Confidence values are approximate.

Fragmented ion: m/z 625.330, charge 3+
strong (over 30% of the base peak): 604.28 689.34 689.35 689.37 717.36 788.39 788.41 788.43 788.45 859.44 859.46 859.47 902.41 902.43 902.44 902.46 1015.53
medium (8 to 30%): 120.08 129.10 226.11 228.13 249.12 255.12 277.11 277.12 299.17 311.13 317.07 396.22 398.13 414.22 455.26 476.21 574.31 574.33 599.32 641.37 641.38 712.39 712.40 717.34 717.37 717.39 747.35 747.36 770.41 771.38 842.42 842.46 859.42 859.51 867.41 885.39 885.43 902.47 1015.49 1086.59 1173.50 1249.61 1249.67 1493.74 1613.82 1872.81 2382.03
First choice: FEAQGALANIAVDKANLE
Certainty: 99%
Modified residues: none | Theoretical neutral mass: 1872.9581 Da | Matched intensity: 40% | Bonds covered: 11 of 17 | Precursor neutral mass: 1872.968 Da | Residues the ladder does not order: F1-E2, A3-Q4, G5-A6, K14-N16, L17-E18
Assigned peaks:
120.08: immonium F
249.12: a2
277.12: b2
476.21: b4
574.31: y5
604.28: b6
689.34: y6
689.37: a7
717.36: b7
770.41: y7-H2O
771.38: b8-NH3
788.39: b8
788.41: y7
842.42: y8-NH3
859.46: y8
902.43: b9
1015.53: b10
1086.59: y10
1613.82: b16

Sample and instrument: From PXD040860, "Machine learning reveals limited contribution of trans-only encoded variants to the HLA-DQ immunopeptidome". Origin (species): Homo sapiens. Peptides analyzed as is, no protease digest. What were the spectra measured on? TripleTOF 5600.